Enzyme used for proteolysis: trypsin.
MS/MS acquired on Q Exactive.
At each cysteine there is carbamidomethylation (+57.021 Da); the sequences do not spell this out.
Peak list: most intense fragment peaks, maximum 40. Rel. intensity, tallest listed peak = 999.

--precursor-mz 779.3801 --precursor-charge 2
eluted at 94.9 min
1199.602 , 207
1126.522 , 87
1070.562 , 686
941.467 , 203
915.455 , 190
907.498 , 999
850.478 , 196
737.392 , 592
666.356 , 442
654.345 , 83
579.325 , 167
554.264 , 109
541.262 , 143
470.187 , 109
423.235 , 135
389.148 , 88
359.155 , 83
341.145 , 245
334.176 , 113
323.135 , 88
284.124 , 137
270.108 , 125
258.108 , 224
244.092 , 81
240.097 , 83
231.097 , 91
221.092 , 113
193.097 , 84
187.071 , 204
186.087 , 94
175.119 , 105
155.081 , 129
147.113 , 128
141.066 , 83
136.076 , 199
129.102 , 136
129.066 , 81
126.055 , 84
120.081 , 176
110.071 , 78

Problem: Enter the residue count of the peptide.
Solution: Its length is 15 residues.

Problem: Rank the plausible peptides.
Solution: AN(deam)ATEYGLASGVFTR
Conf.: firm, 98%

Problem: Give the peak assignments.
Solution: F immonium (120.081); Y immonium (136.076); y1 (175.119); b2 (187.071); internal YG-CO (193.097); internal YG (221.092); internal TE (231.097); b3-H2O (240.097); b3 (258.108); internal YGL (334.176); b4-H2O (341.145); b4 (359.155); y3 (423.235); b5-H2O (470.187); y5 (579.325); y6 (666.356); y7 (737.392); y8 (850.478); y9 (907.498); y10 (1070.562); y11 (1199.602)